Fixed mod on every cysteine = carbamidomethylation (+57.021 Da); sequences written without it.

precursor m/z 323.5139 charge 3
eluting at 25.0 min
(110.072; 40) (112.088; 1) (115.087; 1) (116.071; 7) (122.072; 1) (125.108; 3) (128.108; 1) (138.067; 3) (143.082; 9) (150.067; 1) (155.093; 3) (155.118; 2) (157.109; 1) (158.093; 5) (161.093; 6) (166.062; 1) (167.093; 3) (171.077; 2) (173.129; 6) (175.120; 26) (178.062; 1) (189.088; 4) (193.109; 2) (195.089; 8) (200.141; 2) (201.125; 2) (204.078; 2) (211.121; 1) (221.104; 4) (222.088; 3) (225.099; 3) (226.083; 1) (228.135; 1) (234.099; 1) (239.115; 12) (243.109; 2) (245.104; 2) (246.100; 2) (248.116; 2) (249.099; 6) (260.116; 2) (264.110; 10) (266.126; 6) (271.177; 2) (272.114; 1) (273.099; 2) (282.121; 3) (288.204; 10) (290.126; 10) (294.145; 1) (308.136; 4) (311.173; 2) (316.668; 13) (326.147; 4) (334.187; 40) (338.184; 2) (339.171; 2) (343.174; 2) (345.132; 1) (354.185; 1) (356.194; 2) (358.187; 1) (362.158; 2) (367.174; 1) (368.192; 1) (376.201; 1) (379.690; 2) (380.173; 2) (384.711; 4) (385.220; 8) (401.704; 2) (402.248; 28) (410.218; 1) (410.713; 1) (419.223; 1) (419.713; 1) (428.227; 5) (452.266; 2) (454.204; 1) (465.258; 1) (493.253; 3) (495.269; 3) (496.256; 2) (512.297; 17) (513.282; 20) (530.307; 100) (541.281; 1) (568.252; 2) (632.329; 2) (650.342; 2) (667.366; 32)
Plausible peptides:
1. LSTHQNIR	confident, 99%
PTMs: none
Molecular formula: C40H69N15O13
Bond coverage: 7 of 7
From protein: Malonate--CoA ligase ACSF3, mitochondrial (ACSF3, Q4G176)
Peak identities: 530.307 = y4, 110.072 = H immonium, 334.187 = y5²⁺, 667.366 = y5, 402.248 = y3, 175.120 = y1, 513.282 = y4-NH3, 512.297 = y4-H2O, 239.115 = int TH, 288.204 = y2, 385.220 = y3-NH3, 266.126 = int HQ, 173.129 = a2, 161.093 = int ST-CO, 158.093 = y1-NH3, 428.227 = y7²⁺, 308.136 = int STH-H2O, 189.088 = int ST, 326.147 = int STH, 221.104 = int TH-H2O, 384.711 = y6²⁺, 493.253 = int HQNI, 271.177 = y2-NH3, 650.342 = y5-NH3, 201.125 = b2, 356.194 = int QNI, 200.141 = int NI-CO, 243.109 = int QN, 380.173 = int HQN, 171.077 = int ST-H2O, 419.713 = y7-NH3²⁺, 112.088 = R-NH3 immonium, 454.204 = int STHQ, 211.121 = int TH-CO, 376.201 = y6-NH3²⁺, 228.135 = int NI, 157.109 = y1-H2O, 419.223 = y7-H2O²⁺, 367.174 = int THQ

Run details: The origin of the sample is Homo sapiens. The method of fragmentation was HCD.